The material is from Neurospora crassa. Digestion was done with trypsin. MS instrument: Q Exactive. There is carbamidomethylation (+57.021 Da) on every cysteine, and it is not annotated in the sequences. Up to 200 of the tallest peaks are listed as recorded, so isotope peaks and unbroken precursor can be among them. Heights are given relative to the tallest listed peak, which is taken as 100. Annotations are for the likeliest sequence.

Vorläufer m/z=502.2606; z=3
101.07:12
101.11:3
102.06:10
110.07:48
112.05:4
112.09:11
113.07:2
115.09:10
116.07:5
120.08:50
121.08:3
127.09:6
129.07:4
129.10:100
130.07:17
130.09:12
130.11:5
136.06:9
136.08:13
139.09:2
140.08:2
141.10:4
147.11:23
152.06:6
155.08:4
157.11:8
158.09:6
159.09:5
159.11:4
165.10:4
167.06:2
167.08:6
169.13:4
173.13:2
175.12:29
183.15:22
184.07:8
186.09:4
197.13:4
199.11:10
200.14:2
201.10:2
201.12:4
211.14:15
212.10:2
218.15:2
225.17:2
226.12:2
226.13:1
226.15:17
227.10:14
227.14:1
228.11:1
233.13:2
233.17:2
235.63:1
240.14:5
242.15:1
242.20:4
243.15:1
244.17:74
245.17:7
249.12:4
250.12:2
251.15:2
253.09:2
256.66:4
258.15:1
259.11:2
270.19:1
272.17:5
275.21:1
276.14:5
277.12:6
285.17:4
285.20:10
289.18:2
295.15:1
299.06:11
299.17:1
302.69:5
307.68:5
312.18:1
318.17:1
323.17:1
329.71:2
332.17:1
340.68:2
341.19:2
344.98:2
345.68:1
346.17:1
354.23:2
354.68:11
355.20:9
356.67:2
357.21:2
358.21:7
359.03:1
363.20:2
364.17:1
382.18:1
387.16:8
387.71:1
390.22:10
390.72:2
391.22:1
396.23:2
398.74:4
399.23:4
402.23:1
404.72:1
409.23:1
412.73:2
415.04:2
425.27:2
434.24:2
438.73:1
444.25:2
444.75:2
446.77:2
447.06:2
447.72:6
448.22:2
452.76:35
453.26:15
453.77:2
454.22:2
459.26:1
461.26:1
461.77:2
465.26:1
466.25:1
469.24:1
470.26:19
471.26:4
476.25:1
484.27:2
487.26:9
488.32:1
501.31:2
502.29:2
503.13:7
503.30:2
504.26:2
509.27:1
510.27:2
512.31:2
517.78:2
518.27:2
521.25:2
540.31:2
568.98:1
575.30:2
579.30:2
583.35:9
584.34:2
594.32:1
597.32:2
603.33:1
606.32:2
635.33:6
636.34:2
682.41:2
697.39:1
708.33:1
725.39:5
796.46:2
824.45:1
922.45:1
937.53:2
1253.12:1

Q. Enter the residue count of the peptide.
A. The peptide is 12 residues long.

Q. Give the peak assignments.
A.
147.11 → y(1) +K
244.17 → y(2) +P
470.26 → y(4) +PE
235.63 → y(4)++
583.35 → y(5) +L
682.41 → y(6) +V
285.20 → b(2) +RK
129.10 → y(1)-H2O
130.09 → y(1)-NH3
226.15 → y(2)-H2O
227.14 → y(2)-NH3
355.20 → y(3)-H2O
354.23 → b(3)-H3PO4
597.32 → b(5)-H3PO4
725.39 → b(6)-H3PO4
363.20 → b(6)-H3PO4++
824.45 → b(7)-H3PO4
412.73 → b(7)-H3PO4++
101.07 → imm Q
101.11 → imm K
102.06 → imm E
112.09 → imm R-NH3
159.09 → imm W
130.11 → y(1)-H2O M+1
245.17 → y(2) M+1
471.26 → y(4) M+1

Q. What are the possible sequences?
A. RKS[Phospho]WGQVLPEPK (99%)

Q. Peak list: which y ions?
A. y1, y2, y4, y5 and y6.

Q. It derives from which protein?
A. Transcriptional activator hac1 (NCU01856, Q7SHF0), residues 94 to 105.

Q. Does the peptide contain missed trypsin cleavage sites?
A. 2 in total, after R1 and K2.